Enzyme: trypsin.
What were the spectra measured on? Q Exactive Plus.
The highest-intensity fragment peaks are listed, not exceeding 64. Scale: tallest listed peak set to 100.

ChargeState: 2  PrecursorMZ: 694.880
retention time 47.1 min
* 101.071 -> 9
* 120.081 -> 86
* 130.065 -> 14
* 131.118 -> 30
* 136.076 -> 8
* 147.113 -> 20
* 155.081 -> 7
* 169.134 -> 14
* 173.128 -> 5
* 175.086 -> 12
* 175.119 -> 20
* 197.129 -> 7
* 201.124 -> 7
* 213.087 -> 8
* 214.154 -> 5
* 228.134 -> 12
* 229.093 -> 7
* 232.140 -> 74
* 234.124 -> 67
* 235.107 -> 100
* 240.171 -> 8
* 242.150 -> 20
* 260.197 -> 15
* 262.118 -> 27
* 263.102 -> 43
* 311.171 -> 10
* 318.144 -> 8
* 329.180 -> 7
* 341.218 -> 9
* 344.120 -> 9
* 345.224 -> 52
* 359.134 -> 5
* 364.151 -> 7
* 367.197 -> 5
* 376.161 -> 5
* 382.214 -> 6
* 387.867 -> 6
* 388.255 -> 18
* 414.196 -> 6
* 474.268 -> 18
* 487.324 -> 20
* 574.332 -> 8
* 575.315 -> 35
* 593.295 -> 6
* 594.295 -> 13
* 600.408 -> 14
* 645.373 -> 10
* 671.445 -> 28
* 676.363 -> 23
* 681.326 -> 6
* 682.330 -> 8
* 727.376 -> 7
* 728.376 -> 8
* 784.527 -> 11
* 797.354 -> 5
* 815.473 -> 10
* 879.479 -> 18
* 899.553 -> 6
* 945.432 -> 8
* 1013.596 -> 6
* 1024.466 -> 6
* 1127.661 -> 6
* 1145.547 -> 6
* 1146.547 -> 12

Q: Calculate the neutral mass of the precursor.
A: 1387.745 Da, obtained as 2 × (m/z − 1.00728).

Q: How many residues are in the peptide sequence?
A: Residues: 12.

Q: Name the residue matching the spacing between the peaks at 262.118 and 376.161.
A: The distance between the peaks is 114.043, which fits the residue mass of asparagine (N), 114.043.

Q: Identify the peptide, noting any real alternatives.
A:
#1 NFNNDIALVQLK [very high, 99%]

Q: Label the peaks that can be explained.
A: 101.071 imm. Q, 120.081 imm. F, 147.113 y1, 234.124 a2, 260.197 y2, 262.118 b2, 341.218 LVQ internal, 344.120 NND internal, 359.134 b3-NH3, 376.161 b3, 388.255 y3, 414.196 NDIA internal, 487.324 y4, 600.408 y5, 671.445 y6, 784.527 y7, 899.553 y8, 1013.596 y9

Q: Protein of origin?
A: Complement C1s subcomponent (C1S, A0A8I3PUL5), residues 532 to 543 (shared; other genes: 1).

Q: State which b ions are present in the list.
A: b2 and b3.